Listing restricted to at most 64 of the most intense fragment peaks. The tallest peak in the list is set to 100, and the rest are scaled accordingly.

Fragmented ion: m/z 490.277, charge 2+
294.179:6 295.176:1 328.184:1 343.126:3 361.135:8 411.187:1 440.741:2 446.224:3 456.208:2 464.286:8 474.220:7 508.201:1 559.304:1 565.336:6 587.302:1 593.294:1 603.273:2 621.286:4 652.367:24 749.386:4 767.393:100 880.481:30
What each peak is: 294.179 -> y2, 328.184 -> b3, 361.135 -> internal DSTG, 440.741 -> y8++, 464.286 -> y4, 565.336 -> y5, 652.367 -> y6, 749.386 -> y7-H2O, 767.393 -> y7, 880.481 -> y8
Best match: VIDSTGIFK (firm)
Molecular formula: C45H74N10O14 | Explained intensity: 87% | Cleavages seen: 6 of 8 | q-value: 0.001 | Order not fixed by the main ion series: G6-I7, F8-K9

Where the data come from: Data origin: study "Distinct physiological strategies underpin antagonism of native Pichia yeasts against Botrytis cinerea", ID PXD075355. Organisms in this study: Pichia kudriavzevii and Pichia kluyveri. Sample details: material: cells from culture; treatment: mono-culture. The sample was digested using trypsin. MS used: timsTOF Pro.